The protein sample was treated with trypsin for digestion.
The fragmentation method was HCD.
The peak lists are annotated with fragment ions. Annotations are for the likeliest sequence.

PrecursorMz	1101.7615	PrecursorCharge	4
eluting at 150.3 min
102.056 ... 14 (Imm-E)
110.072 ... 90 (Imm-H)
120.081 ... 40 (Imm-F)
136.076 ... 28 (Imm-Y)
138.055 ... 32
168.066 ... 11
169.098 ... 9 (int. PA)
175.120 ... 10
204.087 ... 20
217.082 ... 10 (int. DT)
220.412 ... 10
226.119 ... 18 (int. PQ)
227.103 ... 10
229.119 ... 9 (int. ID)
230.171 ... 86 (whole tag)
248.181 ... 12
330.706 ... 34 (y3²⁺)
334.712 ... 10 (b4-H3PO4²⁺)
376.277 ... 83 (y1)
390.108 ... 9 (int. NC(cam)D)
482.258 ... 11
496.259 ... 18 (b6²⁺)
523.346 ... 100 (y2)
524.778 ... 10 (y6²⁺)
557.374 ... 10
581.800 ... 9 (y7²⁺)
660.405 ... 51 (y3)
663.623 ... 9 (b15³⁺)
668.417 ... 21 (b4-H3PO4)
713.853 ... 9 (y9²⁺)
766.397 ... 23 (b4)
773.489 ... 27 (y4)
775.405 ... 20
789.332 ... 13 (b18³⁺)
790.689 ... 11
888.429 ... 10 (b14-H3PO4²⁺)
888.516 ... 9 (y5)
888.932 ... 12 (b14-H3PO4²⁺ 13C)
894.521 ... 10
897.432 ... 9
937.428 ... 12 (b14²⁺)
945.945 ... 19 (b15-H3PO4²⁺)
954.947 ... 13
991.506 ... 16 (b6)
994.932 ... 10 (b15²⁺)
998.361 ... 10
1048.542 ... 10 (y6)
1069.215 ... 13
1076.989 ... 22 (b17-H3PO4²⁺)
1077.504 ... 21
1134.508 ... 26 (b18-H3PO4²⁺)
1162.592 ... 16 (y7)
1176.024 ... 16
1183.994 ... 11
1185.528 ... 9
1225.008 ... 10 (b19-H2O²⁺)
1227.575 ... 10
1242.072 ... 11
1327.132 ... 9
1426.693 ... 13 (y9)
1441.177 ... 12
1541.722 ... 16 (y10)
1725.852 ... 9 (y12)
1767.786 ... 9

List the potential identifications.
(tmt)-RGRS(ph)PQPPAEEDEDDFDDTLVAIDTYNC(cam)DLHFK(tmt) (very high)

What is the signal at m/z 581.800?
m/z 581.800 is identified as y7²⁺, representing the last 7 residues (NCDLHFK), charge 2+.

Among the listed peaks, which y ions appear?
y1, y2, y3, y4, y5, y6, y7, y9, y10 and y12.